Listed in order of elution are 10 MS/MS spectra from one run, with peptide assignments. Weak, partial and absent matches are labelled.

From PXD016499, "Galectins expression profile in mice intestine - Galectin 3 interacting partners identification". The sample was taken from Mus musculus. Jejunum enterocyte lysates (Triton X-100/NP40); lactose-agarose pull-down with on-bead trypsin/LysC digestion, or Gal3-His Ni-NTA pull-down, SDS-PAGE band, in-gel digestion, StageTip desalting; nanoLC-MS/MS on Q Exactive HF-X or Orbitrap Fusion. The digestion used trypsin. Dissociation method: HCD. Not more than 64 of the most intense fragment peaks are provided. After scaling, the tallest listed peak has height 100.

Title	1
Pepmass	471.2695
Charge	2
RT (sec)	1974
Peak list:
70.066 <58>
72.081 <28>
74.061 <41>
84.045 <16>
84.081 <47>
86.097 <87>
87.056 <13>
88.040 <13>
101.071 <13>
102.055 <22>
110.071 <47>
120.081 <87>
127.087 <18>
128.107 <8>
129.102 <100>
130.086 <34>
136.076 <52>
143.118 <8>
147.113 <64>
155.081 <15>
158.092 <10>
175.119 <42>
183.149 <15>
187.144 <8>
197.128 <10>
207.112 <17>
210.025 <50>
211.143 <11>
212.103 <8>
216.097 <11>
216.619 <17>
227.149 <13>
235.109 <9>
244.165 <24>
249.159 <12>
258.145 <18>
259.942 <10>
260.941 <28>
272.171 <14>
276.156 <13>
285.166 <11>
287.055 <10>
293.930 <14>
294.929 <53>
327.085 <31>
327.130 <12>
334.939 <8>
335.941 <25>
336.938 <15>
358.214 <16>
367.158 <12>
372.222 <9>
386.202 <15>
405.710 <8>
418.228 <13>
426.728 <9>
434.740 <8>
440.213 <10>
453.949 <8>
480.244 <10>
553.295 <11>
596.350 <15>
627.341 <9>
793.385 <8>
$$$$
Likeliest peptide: [Delta:H(2)C(2)]-GNEILELK
How sure: 0.40
Close rivals: [Delta:H(2)C(2)]-GNEILLEK (prob. 0.10)
The order of two neighbouring residues is in doubt.
Observed mass: 940.524 Da
Peak identities for the first candidate: {"84.05": "b1", "84.08": "imm(K-17)", "86.10": "imm(L/I)", "87.06": "imm(N)", "102.06": "imm(E)", "129.10": "y1-18", "130.09": "y1-17", "147.11": "y1", "327.13": "b3", "440.21": "b4", "553.30": "b5"}

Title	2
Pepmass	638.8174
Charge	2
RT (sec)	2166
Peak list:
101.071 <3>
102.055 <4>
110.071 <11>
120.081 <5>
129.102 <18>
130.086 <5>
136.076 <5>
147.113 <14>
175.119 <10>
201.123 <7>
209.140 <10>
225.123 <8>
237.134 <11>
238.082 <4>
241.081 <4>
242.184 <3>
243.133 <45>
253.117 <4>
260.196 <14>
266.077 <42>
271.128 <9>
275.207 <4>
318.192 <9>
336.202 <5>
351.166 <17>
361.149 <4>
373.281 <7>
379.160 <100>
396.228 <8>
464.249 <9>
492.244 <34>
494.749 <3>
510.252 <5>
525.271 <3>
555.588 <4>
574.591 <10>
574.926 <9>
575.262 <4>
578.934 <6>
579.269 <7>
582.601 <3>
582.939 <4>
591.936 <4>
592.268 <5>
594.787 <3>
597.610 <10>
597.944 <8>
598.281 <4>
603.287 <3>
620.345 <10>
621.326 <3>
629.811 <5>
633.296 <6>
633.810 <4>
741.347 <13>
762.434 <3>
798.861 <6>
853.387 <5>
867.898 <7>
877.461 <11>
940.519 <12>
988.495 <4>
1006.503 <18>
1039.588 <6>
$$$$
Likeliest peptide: [Acetyl]-DIEDESTGLKK
How sure: 0.55
Observed mass: 1275.620 Da
Peak identities: {"102.06": "imm(E)", "129.10": "y1-18", "130.09": "y1-17", "147.11": "y1", "243.13": "a2", "253.12": "b2-18", "271.13": "b2", "275.21": "y2", "494.75": "y9-18^2", "629.81": "parent-18^2", "762.43": "y7", "877.46": "y8", "988.50": "y9-18", "1006.50": "y9"}

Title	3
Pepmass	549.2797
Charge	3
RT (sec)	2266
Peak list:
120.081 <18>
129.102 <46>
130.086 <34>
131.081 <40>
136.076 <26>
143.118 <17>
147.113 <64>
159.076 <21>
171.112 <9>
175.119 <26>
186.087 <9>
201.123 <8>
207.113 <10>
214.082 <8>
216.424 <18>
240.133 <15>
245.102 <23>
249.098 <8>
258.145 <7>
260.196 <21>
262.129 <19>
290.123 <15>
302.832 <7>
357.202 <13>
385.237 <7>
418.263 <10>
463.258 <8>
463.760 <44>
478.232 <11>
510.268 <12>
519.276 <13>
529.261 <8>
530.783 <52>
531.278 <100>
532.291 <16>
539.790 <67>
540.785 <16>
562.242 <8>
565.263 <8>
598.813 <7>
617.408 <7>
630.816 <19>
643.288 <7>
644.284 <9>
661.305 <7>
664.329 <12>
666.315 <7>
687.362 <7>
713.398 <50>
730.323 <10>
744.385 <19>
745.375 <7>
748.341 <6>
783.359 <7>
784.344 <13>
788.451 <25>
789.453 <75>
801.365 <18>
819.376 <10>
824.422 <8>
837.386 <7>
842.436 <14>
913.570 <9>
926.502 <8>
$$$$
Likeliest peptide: SAGGISVSSHVVSPM[Oxidation]SK
How sure: 0.85
Molecular formula: C68H116N20O25S
Calculated mass: 1644.8141 Da
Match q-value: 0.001
Source protein: Carboxylic ester hydrolase (Ces2g, E9PV38)
Taxon: Mus musculus
Observed mass: 1644.817 Da
Residues whose order the peaks leave open: S1-A2, S6-V11, P14-S16
Peak identities: {"129.10": "y1-18", "130.09": "y1-17", "131.08": "a2", "147.11": "y1", "159.08": "b2", "186.09": "internal AGG", "240.13": "internal GIS-18", "258.15": "internal GIS", "478.23": "y4", "565.26": "y5", "598.81": "y12-64^2", "630.82": "y12^2", "664.33": "y6", "687.36": "y13^2", "744.39": "y15^2"}

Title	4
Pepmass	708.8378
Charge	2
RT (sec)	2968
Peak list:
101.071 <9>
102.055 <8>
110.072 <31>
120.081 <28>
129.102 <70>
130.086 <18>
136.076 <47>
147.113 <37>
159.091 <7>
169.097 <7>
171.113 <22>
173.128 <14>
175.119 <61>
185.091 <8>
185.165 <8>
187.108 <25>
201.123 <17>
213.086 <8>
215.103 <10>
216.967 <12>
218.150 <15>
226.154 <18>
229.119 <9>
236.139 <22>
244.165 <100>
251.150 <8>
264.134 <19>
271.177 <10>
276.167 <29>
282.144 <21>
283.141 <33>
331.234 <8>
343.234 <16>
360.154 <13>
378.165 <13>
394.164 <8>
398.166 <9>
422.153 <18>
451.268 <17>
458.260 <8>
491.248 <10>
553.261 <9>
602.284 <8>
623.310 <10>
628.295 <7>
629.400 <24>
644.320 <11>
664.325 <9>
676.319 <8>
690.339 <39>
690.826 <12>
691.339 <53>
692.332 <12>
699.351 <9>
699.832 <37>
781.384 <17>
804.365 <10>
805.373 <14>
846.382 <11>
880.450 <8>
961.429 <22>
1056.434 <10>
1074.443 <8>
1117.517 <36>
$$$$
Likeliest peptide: [Acetyl]-EKGVDC[Carbamidomethyl]DIDVPK
How sure: 0.90
Molecular formula: C59H97N15O23S
Calculated mass: 1415.6602 Da
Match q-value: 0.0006
Source protein: Tyrosine-protein phosphatase non-receptor type 11 (Ptpn11, P35235)
Taxon: Mus musculus
Observed mass: 1415.661 Da
Residues whose order the peaks leave open: G3-V4, D5-I8
Peak identities: {"102.06": "imm(E)", "129.10": "y1-18", "130.09": "y1-17", "147.11": "y1", "226.15": "y2-18", "244.17": "y2", "282.14": "b2-18", "343.23": "y3", "458.26": "y4", "553.26": "b5-18", "623.31": "y11^2", "699.83": "parent-18^2", "961.43": "y8", "1056.43": "b9-18", "1074.44": "b9", "1117.52": "y10"}

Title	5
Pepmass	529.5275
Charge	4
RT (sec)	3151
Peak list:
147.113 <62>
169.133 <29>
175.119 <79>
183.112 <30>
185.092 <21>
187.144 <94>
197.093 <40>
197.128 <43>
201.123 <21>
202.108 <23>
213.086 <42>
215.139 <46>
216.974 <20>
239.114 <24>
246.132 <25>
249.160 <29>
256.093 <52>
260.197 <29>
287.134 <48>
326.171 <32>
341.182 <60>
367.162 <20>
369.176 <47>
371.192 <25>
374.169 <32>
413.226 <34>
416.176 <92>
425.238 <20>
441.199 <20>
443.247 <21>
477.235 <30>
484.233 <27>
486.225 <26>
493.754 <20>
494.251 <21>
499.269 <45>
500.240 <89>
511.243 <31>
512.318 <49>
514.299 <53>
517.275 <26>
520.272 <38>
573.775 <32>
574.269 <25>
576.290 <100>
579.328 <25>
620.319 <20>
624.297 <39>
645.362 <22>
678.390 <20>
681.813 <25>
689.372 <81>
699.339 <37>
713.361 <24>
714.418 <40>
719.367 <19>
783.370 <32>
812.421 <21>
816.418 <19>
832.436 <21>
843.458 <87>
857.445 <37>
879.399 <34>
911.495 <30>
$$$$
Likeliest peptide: [Delta:H(2)C(2)]-LGEVVNTHGPVEPDKDNIR
How sure: 0.85
Calculated mass: 2114.0756 Da
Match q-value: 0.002
Source protein: Glycylpeptide N-tetradecanoyltransferase 1 (Nmt1, O70310)
Taxon: Mus musculus
Observed mass: 2114.081 Da
Residues whose order the peaks leave open: L1-G2, V5-H8, G9-V11, P13-D14, D16-I18
Peak identities: {"169.13": "a2", "175.12": "y1", "197.13": "b2", "326.17": "b3", "425.24": "b4", "493.75": "y8^2", "494.25": "y8^2 M+1", "500.24": "y4-17", "517.28": "y4", "620.32": "y11^2", "645.36": "y5", "857.45": "y7"}

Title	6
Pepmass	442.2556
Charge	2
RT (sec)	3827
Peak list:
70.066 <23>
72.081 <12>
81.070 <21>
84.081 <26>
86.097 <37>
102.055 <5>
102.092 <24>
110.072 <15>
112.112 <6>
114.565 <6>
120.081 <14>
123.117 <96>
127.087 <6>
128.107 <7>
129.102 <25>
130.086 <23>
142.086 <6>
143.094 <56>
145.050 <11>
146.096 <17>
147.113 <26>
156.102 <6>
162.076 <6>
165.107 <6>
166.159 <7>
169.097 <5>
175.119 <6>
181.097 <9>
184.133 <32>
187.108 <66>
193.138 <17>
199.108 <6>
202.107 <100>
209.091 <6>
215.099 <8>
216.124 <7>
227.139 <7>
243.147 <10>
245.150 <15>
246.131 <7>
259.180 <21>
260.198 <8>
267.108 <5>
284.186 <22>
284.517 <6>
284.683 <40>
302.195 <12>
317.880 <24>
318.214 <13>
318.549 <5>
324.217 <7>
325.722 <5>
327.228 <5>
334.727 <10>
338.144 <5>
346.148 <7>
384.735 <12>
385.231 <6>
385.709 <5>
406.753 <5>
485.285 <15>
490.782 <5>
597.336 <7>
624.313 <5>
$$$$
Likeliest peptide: [Delta:H(2)C(2)]-IFHEALK
How sure: 0.25
Observed mass: 882.497 Da
Peak identities: {"84.08": "imm(K-17)", "86.10": "imm(L/I)", "102.06": "imm(E)", "110.07": "imm(H)", "112.11": "a1", "120.08": "imm(F)", "129.10": "y1-18", "130.09": "y1-17", "147.11": "y1", "259.18": "a2", "260.20": "y2", "597.34": "y5", "624.31": "b5"}

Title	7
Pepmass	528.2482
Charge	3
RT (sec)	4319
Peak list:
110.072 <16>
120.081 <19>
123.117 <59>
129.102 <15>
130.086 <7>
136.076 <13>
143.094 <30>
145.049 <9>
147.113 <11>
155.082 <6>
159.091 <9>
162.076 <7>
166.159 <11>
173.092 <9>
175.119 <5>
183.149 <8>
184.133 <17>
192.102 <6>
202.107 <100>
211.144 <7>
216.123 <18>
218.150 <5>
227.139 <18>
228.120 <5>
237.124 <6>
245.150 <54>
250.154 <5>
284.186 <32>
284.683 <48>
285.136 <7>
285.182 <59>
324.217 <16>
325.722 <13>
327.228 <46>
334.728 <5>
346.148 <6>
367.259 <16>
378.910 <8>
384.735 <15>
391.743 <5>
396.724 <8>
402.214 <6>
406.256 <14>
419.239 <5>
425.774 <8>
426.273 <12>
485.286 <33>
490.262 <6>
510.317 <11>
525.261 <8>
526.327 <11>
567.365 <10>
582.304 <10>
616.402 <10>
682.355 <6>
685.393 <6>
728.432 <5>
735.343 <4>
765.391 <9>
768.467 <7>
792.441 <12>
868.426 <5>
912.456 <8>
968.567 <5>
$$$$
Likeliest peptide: [Acetyl]-ASDAFHFFQSGQAK
How sure: 0.40
Observed mass: 1581.723 Da
Peak identities: {"110.07": "imm(H)", "120.08": "imm(F)", "129.10": "y1-18", "130.09": "y1-17", "147.11": "y1", "173.09": "a2", "218.15": "y2", "237.12": "y5-17^2", "490.26": "y5", "525.26": "y9^2", "735.34": "y13^2", "765.39": "y7", "912.46": "y8"}

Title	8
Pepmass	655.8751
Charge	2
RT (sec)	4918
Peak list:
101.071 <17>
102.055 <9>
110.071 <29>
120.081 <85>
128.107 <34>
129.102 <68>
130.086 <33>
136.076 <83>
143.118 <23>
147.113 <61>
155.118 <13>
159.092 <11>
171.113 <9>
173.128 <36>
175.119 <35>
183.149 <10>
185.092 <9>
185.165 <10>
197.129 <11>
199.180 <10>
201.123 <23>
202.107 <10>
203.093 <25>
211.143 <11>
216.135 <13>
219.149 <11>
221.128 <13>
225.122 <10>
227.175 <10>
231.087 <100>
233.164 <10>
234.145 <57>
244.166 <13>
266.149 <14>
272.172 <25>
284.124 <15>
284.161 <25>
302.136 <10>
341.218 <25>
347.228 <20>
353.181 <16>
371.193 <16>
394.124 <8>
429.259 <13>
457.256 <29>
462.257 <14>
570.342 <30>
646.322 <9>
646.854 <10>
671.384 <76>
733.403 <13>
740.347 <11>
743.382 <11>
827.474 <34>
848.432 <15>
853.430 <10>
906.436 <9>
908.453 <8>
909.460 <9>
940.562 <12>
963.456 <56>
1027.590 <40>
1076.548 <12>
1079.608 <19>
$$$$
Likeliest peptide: [Acetyl]-LQSLGVPVAAASR
How sure: 0.35
Observed mass: 1309.736 Da
Peak identities: {"101.07": "imm(Q)", "128.11": "a1", "175.12": "y1", "266.15": "b2-18", "284.16": "b2", "353.18": "b3-18", "371.19": "b3", "457.26": "y5-18", "671.38": "y7", "827.47": "y9", "940.56": "y10", "1027.59": "y11"}

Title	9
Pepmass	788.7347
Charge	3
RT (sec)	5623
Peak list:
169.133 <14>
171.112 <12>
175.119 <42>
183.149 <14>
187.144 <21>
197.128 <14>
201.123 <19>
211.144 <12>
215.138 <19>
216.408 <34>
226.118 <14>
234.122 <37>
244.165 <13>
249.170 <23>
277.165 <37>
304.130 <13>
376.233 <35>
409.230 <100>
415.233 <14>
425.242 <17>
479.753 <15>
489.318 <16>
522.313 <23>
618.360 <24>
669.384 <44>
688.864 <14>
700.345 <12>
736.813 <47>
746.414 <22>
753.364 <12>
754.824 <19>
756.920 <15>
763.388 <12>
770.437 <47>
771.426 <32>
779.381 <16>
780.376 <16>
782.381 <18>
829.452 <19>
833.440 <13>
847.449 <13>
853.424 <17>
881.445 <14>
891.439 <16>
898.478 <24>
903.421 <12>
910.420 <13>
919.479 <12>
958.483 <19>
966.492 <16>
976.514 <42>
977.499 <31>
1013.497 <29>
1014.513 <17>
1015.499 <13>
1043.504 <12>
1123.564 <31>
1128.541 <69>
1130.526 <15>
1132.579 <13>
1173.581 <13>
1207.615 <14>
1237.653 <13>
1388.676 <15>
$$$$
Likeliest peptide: [Delta:H(2)C(2)]-IHVIEQTEFIDDQTFLPHR
How sure: 0.90
Calculated mass: 2363.1910 Da
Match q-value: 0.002
Source protein: Rho GTPase-activating protein 5 (Arhgap5, P97393)
Taxon: Mus musculus
Observed mass: 2363.182 Da
Residues whose order the peaks leave open: I1-H2, T7-E8, P17-H18
Peak identities: {"175.12": "y1", "183.15": "internal LP-28", "211.14": "internal LP", "249.17": "a2", "277.17": "b2", "376.23": "b3", "409.23": "y3", "415.23": "b7-18^2", "479.75": "b8-18^2", "489.32": "b4", "522.31": "y4", "618.36": "b5", "669.38": "y5", "746.41": "b6", "770.44": "y6", "829.45": "b7-18", "881.45": "y7-17", "898.48": "y7", "958.48": "b8-18", "976.51": "b8", "1013.50": "y8", "1123.56": "b9", "1128.54": "y9", "1388.68": "y11"}

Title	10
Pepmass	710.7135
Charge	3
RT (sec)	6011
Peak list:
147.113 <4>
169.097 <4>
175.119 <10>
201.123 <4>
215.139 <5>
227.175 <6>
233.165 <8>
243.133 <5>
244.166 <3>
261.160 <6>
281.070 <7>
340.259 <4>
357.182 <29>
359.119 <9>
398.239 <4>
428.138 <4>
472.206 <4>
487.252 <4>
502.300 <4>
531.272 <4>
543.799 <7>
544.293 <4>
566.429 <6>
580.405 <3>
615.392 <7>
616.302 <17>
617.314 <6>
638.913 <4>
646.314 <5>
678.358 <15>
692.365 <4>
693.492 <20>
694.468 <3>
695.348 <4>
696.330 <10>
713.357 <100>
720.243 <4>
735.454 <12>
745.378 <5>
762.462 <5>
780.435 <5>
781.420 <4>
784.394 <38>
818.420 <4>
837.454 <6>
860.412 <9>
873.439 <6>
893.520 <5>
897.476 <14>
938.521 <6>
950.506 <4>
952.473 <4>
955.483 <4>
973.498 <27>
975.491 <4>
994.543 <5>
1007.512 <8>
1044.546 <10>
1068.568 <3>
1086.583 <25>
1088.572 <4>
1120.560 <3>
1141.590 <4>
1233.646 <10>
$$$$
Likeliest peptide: [Acetyl]-NSDLKPYIIFIAPPSQER
How sure: 0.70
Observed mass: 2129.119 Da
Peak identities: {"169.10": "internal AP", "175.12": "y1", "227.18": "internal II", "233.17": "internal IF-28", "261.16": "internal IF", "357.18": "y6^2", "359.12": "b3", "472.21": "b4", "487.25": "b8^2", "502.30": "internal LKPY", "543.80": "b9^2", "616.30": "y5", "695.35": "y6-18", "696.33": "y6-17", "713.36": "y6", "784.39": "y7", "860.41": "b7", "897.48": "y8", "955.48": "b8-18", "973.50": "b8", "1044.55": "y9", "1068.57": "b9-18", "1086.58": "b9", "1233.65": "b10"}